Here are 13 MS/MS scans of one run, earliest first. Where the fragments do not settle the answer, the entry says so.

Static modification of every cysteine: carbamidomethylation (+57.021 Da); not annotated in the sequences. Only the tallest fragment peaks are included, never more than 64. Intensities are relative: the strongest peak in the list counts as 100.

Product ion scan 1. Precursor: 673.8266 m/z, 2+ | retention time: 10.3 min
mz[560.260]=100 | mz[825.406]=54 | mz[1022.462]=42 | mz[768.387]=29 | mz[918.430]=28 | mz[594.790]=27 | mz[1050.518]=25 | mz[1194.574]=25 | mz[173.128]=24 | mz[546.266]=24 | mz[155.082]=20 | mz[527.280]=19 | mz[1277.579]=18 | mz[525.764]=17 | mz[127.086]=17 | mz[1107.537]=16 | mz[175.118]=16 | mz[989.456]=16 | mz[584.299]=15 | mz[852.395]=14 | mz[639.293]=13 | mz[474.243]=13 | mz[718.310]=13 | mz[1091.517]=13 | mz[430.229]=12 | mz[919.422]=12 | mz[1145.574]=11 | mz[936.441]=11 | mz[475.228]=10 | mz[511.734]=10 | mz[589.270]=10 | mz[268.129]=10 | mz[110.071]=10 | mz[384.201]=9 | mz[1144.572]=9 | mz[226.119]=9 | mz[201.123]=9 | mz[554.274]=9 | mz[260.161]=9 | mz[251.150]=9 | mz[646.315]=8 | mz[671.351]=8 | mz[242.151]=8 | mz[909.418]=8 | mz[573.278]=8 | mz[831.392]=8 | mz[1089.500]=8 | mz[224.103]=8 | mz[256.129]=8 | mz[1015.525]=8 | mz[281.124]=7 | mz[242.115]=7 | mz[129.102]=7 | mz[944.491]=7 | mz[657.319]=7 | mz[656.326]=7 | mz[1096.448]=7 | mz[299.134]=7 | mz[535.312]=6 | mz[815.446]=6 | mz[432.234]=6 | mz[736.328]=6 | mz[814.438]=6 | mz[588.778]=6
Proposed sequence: none found

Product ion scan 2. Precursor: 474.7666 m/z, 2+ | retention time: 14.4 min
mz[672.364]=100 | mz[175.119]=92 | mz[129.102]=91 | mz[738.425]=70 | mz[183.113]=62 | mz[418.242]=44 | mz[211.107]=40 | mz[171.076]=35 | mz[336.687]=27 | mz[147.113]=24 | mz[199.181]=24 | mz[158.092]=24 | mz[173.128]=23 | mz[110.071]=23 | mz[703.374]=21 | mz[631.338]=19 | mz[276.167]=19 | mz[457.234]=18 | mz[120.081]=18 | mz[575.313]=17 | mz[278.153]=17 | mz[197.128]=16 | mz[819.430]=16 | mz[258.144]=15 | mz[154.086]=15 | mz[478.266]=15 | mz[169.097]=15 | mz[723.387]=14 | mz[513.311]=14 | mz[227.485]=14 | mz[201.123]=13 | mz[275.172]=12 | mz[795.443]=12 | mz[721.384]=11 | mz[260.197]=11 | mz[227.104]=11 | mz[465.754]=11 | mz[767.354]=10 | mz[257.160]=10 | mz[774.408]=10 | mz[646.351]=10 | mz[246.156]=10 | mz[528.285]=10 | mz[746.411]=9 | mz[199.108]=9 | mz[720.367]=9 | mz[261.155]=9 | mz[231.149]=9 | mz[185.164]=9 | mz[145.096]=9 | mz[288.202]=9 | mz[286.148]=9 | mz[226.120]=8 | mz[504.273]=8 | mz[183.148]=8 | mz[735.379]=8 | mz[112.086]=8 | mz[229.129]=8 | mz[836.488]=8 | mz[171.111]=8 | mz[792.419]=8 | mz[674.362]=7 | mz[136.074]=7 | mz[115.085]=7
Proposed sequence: no reliable match

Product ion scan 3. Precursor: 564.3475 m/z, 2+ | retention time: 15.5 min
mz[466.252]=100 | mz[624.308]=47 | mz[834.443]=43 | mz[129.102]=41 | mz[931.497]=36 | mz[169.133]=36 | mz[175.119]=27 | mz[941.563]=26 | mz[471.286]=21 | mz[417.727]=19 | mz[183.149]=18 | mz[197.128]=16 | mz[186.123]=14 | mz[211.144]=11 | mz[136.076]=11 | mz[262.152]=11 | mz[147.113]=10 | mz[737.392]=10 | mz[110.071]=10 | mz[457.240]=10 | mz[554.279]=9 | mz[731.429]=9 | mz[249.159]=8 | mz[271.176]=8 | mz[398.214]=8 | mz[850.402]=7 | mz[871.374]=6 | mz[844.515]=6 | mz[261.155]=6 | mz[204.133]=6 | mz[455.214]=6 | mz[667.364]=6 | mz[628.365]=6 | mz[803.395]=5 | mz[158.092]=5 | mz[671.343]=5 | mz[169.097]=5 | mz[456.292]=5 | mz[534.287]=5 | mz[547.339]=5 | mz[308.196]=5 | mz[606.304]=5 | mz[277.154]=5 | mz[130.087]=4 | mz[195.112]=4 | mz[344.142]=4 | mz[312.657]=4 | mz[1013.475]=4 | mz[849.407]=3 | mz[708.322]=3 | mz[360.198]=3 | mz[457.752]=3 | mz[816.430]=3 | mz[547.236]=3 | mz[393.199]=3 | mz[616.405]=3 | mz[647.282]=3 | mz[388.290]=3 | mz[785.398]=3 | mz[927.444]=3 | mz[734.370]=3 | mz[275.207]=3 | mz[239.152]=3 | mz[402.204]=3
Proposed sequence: not identified

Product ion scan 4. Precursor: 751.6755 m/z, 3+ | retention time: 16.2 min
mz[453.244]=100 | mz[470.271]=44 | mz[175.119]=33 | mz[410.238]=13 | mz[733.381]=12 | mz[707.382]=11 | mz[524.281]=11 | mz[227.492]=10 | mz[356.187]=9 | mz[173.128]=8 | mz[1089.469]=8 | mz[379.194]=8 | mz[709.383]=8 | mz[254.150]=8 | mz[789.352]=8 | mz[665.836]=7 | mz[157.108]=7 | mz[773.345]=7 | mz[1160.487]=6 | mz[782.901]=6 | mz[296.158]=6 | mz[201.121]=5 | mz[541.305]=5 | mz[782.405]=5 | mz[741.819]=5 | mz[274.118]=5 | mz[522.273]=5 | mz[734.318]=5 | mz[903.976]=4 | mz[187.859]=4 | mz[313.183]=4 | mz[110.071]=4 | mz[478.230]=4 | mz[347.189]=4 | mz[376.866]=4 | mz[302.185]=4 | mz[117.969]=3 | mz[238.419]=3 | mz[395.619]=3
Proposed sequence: no reliable match

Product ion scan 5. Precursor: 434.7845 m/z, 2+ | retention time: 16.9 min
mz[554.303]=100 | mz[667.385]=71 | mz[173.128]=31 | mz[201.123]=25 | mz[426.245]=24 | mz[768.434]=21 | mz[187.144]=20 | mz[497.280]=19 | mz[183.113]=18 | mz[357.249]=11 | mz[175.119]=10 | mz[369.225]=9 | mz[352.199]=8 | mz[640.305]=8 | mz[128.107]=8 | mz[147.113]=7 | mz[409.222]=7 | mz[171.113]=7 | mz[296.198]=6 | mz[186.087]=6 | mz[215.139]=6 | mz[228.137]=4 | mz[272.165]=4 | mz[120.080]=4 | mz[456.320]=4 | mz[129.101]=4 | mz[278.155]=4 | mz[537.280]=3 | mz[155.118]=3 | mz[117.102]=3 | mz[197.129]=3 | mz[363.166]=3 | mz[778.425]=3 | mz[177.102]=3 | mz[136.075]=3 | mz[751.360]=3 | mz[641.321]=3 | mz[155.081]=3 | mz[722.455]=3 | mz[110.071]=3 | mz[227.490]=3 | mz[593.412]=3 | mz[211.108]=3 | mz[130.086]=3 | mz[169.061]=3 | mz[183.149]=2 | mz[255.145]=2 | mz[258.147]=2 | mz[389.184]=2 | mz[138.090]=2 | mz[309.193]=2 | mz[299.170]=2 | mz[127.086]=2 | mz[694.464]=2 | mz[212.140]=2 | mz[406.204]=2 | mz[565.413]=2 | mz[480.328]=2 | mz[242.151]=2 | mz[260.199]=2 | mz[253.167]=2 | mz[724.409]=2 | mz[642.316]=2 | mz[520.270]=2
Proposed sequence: unassigned

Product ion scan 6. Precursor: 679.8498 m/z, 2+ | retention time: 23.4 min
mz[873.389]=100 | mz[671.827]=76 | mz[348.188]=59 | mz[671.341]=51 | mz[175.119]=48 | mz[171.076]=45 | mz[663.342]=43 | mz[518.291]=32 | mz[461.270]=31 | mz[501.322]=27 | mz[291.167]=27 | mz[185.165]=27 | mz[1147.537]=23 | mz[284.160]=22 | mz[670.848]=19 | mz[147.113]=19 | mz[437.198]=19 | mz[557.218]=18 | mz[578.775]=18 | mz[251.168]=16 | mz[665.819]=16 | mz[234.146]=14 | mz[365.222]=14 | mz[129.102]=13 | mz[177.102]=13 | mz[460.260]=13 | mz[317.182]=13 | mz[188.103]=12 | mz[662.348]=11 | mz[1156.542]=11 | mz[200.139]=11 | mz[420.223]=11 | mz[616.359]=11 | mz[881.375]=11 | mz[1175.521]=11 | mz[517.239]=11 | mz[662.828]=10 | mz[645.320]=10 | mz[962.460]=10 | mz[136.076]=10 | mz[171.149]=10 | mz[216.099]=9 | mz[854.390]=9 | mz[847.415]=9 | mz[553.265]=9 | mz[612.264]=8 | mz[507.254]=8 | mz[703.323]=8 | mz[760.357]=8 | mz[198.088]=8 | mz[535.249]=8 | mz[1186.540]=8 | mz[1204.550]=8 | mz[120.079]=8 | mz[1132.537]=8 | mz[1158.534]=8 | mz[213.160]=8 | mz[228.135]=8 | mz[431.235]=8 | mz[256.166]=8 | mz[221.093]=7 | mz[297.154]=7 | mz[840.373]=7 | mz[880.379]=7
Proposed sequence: no peptide assigned

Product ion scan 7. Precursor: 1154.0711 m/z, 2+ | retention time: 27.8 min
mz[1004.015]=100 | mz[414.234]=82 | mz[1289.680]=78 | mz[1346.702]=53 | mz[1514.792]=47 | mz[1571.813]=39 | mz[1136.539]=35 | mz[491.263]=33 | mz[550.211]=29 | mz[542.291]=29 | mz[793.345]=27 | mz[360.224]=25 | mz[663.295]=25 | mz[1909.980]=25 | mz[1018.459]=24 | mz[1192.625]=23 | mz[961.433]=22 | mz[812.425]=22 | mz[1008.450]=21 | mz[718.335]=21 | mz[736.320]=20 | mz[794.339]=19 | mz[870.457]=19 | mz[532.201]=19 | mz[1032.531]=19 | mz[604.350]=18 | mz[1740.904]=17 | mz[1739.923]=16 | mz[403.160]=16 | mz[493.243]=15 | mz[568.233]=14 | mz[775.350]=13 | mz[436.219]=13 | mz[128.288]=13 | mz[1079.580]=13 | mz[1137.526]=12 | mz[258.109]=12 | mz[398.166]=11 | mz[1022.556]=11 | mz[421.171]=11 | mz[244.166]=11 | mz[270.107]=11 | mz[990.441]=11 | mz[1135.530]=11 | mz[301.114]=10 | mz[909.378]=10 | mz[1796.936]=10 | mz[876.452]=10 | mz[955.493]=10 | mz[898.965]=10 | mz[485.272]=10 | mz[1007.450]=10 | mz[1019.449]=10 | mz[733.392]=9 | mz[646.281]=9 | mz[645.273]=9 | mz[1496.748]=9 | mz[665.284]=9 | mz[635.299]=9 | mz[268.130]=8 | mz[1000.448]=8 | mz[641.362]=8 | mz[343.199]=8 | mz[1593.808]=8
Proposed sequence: unknown

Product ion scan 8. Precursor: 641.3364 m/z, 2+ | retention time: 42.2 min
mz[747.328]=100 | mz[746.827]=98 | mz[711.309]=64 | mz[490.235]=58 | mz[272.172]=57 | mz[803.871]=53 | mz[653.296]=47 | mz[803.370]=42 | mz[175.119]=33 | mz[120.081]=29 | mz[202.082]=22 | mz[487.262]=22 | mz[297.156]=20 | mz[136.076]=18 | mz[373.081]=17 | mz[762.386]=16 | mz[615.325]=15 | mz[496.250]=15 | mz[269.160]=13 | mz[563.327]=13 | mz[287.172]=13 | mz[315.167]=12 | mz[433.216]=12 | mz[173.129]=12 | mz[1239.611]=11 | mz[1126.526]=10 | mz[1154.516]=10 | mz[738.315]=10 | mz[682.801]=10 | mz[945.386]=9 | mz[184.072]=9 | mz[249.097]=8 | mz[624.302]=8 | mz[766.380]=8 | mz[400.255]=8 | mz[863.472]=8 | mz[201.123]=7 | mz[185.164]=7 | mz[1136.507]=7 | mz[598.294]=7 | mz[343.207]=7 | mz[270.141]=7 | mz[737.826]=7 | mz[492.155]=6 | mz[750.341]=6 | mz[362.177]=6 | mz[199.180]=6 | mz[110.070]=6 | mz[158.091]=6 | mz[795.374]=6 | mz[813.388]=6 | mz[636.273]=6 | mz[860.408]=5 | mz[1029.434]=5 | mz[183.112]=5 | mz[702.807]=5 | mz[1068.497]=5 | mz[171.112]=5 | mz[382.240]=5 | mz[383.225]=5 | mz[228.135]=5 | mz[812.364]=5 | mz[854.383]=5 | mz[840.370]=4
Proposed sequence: no peptide assigned

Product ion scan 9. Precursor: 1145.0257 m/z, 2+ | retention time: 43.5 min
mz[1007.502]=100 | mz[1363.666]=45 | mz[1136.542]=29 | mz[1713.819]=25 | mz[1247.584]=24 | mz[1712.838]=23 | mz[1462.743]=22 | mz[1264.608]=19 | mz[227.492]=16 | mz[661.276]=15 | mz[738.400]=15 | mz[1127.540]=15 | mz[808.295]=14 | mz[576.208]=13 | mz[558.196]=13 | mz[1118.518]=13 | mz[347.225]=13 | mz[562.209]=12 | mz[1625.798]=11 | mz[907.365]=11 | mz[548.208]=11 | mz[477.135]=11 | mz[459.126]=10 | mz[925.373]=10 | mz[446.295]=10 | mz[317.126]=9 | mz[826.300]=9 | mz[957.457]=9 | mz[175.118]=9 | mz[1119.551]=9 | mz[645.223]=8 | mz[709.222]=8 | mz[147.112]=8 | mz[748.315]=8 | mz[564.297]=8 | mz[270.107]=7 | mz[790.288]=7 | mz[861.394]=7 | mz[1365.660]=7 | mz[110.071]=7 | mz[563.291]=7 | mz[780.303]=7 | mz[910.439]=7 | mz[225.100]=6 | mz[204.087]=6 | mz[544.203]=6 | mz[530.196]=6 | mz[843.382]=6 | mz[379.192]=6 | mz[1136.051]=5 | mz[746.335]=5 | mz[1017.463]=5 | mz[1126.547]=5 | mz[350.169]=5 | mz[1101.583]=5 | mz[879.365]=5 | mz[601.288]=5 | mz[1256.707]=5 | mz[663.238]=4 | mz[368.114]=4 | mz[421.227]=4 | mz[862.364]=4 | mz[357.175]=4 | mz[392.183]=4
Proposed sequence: unidentified
Some peaks fit a peptide that may have been co-isolated: DGSCGVSYVVQEPGDYEVSIK [z=2] - y1 147.112, y4 446.295, b6 576.208, b7 663.238, y6 738.400, b8 826.300, b9 925.373, y9 1007.502, y10 1136.542, y11 1264.608, y12 1363.666, y13 1462.743, y14 1625.798, y15 1712.838

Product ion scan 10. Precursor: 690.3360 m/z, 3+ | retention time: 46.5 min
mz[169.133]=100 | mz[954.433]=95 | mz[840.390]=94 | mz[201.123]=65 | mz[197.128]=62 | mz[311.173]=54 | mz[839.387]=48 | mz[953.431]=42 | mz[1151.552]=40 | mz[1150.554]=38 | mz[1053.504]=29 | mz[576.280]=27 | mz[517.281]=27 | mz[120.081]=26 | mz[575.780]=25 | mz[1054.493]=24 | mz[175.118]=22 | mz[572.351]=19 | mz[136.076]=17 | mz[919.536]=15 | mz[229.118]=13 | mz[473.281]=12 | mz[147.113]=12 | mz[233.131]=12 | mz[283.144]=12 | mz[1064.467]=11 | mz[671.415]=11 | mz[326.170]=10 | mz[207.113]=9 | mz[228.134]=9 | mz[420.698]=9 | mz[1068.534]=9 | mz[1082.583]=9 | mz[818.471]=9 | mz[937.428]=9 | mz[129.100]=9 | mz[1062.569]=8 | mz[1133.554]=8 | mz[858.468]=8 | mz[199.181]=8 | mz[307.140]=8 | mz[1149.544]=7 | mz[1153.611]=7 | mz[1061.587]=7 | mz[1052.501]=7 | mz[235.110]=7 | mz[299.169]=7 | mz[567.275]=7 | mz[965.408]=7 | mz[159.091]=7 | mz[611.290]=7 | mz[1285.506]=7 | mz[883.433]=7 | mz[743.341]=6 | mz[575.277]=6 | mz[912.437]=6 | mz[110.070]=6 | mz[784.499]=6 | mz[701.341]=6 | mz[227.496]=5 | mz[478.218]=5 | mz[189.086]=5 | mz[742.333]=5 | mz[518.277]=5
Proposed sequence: GTWESHPETMELVVLQGR (prob. 60%)
Interpreted peaks:
| m/z | ion |
|---|---|
| 175.118 | y1 |
| 572.351 | y5 |
| 473.281 | y4 |
| 671.415 | y6 |
| 159.091 | immonium W |
| 1285.506 | b11 |
| 110.070 | immonium H |
| 784.499 | y7 |
Likely interfering peptide: DIPVNPMCIYR [z=2] - b2 229.118, b3 326.170, y4 611.290, y5 742.333, y6 839.387, y7 953.431, y8 1052.501, y9 1149.544

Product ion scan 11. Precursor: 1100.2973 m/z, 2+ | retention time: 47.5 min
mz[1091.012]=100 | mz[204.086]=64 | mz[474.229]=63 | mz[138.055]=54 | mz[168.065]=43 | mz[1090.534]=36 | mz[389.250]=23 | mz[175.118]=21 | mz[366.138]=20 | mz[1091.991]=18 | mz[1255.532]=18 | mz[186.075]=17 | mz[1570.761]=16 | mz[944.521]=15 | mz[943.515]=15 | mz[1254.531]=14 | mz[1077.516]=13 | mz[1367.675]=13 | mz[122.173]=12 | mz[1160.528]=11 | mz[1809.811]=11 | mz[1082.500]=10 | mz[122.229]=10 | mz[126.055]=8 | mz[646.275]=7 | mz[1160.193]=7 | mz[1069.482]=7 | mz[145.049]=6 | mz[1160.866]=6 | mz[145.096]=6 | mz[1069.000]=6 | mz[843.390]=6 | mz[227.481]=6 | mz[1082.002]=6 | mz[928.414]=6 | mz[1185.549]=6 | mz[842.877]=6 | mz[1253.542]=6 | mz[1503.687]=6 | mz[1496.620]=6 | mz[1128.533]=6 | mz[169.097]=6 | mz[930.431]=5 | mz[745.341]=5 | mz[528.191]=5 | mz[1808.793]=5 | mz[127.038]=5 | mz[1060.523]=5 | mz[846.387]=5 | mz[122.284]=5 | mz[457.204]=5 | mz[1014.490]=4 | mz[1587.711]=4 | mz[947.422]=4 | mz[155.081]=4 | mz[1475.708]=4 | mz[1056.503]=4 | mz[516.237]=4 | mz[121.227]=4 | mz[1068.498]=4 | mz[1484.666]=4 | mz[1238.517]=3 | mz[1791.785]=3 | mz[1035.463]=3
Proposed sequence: unknown

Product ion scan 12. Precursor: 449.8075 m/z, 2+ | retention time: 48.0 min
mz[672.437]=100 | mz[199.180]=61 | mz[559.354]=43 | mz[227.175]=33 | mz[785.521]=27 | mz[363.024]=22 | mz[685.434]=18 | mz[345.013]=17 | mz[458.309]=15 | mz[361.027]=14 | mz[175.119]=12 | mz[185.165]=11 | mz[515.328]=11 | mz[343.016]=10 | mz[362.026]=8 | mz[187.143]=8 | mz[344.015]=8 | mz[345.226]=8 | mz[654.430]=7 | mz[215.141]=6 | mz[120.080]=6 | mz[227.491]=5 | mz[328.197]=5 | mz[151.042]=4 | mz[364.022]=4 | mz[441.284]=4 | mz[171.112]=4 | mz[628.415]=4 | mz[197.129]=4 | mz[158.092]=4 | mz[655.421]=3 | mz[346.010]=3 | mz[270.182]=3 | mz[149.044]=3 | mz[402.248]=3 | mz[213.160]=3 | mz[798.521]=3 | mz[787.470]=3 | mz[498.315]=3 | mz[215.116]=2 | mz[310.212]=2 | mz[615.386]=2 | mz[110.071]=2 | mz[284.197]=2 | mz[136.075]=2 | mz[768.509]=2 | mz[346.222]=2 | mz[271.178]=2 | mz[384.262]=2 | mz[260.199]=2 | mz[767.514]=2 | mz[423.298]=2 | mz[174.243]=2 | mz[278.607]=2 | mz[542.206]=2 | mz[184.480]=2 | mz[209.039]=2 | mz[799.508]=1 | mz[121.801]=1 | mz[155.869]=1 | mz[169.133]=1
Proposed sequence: ILLTLGLR (prob. 95%)
Interpreted peaks:
| m/z | ion |
|---|---|
| 672.437 | y6 |
| 199.180 | a2 |
| 559.354 | y5 |
| 227.175 | b2 |
| 785.521 | y7 |
| 458.309 | y4 |
| 175.119 | y1 |
| 187.143 | int. LT-CO |
| 345.226 | y3 |
| 654.430 | y6-H2O |
| 215.141 | int. LT |
| 328.197 | y3-NH3 |
| 441.284 | y4-NH3 |
| 171.112 | int. LG |
| 197.129 | int. LT-H2O |
| 158.092 | y1-NH3 |
| 655.421 | y6-NH3 |
| 284.197 | int. LGL |
| 768.509 | y7-NH3 |
| 271.178 | y2-NH3 |
| 384.262 | y7-H2O^2 |
| 767.514 | y7-H2O |
| 423.298 | b4-H2O |
Likely interfering peptide: VLGILGLGR [z=2] - b2 213.160, b3 270.182, y4 402.248, y5 515.328, y6 628.415, y7 685.434, y8 798.521

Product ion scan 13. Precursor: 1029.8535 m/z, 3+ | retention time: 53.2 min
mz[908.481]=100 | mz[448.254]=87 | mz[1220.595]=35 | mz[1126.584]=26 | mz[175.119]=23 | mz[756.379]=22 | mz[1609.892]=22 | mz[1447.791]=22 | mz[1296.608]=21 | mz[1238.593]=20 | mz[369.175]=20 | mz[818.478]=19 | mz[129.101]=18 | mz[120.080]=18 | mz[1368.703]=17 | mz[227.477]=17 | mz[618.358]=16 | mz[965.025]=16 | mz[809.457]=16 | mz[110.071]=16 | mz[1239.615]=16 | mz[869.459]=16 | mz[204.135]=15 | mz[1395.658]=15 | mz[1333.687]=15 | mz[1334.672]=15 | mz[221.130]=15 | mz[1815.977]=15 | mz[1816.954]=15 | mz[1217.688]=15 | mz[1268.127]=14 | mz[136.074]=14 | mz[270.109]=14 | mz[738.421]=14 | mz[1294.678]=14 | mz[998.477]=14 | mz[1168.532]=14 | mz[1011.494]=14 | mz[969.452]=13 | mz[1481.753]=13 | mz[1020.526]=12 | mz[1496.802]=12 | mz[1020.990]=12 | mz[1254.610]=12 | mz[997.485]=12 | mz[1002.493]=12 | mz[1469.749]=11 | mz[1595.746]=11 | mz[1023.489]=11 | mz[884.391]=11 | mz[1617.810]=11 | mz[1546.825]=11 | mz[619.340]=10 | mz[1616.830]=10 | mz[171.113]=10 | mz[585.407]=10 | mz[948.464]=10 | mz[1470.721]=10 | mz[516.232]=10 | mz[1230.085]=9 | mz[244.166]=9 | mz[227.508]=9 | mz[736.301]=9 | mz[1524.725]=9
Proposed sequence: no confident match

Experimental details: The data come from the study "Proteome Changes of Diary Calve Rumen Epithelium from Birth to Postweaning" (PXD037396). Derived from Bos taurus. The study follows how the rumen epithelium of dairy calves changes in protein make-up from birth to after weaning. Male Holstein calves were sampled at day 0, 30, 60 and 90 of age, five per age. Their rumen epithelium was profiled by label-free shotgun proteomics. Rumen epithelium ground in liquid nitrogen, lysed in urea buffer, reduced, alkylated, acetone precipitated, trypsin digested and C18 desalted. Label-free nanoLC-MS/MS on a C18 column with a Q Exactive HF, data-dependent top-40 HCD. Digested with trypsin. The measurements used Q Exactive HF as the mass spectrometer and HCD for fragmentation.